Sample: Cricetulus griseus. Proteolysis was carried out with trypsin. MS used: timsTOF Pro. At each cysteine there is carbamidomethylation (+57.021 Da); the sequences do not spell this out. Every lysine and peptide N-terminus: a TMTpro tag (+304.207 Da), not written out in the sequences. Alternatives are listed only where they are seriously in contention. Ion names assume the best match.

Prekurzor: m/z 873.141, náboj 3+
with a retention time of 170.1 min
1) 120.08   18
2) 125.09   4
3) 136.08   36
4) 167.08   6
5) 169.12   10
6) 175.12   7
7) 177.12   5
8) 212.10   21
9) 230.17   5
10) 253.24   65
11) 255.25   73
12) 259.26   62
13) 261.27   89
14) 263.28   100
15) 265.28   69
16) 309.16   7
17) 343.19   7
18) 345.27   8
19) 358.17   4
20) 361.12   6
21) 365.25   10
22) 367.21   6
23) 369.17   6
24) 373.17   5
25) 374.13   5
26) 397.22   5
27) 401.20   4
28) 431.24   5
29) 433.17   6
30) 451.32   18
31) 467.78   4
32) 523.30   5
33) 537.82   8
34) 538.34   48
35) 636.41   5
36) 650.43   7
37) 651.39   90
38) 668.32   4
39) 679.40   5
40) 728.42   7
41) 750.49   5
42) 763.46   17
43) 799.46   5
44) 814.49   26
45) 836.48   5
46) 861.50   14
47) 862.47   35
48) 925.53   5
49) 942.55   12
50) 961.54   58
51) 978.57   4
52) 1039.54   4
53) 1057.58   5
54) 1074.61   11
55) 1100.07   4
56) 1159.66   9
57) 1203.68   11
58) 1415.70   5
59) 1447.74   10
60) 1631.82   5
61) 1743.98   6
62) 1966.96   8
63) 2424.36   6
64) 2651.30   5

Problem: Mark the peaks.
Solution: 451.32 [y1]; 814.49 [y4]; 942.55 [y5]; 1057.58 [y6]; 862.47 [b6]; 961.54 [b7]; 1074.61 [b8]; 1203.68 [b9]; 1447.74 [b11]; 1966.96 [b15]; 925.53 [y5-NH3]; 1039.54 [y16-NH3²⁺]; 668.32 [int. PNVLED]; 120.08 [immonium F]; 136.08 [immonium Y]

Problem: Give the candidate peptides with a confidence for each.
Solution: AFGAPNVLEDEIDQYLSK - 99%

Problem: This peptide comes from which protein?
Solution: Nuclear protein localization protein 4 homolog (H671_7g18341, A0A061I0F3), residues 106 to 123; it is shared, with other genes numbering 1.

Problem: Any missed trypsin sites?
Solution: Zero missed sites.

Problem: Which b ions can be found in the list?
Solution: b6, b7, b8, b9, b11 and b15.

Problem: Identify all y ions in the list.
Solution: y1, y4, y5 and y6.